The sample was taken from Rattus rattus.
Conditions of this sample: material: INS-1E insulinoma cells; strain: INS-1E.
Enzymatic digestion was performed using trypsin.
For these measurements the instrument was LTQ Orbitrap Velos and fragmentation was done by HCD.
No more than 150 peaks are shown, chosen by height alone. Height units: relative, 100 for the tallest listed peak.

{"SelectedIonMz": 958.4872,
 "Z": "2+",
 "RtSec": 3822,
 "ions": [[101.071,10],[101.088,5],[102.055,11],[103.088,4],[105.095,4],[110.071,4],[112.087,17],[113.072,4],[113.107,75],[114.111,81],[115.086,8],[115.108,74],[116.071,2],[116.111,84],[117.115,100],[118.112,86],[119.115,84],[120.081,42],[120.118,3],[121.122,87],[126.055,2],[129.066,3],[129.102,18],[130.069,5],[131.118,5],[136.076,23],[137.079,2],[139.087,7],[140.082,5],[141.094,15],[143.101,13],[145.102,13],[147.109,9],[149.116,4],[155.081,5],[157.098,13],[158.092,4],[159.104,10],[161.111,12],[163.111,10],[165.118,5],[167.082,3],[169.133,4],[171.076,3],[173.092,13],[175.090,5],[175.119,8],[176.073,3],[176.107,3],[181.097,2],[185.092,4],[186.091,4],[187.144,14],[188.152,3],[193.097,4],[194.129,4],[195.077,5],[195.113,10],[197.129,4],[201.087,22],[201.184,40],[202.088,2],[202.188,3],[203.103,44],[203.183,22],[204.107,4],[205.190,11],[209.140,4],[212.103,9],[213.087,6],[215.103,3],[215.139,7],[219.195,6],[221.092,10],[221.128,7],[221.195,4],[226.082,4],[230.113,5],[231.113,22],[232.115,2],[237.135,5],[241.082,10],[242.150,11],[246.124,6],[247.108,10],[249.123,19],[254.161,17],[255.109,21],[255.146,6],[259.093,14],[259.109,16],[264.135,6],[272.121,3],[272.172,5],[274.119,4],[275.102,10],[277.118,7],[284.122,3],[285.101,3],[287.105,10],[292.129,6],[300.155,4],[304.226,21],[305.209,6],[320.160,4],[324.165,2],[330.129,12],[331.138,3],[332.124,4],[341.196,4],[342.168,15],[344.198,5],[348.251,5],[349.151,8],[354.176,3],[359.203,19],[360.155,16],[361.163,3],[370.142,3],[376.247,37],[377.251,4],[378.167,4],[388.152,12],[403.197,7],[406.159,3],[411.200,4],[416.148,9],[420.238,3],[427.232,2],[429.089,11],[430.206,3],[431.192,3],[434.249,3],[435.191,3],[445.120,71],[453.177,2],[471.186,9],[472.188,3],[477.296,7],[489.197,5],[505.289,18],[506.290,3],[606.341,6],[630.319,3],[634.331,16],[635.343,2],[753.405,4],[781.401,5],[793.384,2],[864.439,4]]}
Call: (+304.21)-AEEFTLQYGVDRPS (confidence 90%)
Elemental formula: C78[13C]7H130N21[15N]O28
Monoisotopic mass: 1914.9630 Da
Matched intensity: 49%
Backbone bonds with an ion: 8 of 13
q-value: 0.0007
From protein: Ubiquitin/ISG15-conjugating enzyme E2 L6 (Ube2l6, Q4V8J2)
Order taken from the database: T5-Q7, G9-D11, P13-S14
Matched peaks:
101.071	imm Q
102.055	imm E
112.087	imm R-NH3
113.107	reporter ion
114.111	reporter ion
115.108	reporter ion
116.111	reporter ion
117.115	reporter ion
118.112	reporter ion
119.115	reporter ion
120.118	reporter ion
121.122	reporter ion
136.076	imm Y
137.079	imm Y isotope
185.092	y_2-H2O
203.103	y_2
204.107	y_2 isotope
305.209	intact tag
341.196	y_3-H2O
348.251	a_1
359.203	y_3
376.247	b_1
377.251	b_1 isotope
477.296	a_2
505.289	b_2
506.290	b_2 isotope
606.341	a_3
630.319	y_6
634.331	b_3
635.343	b_3 isotope
753.405	a_4
781.401	b_4
793.384	y_7
864.439	b_5-H2O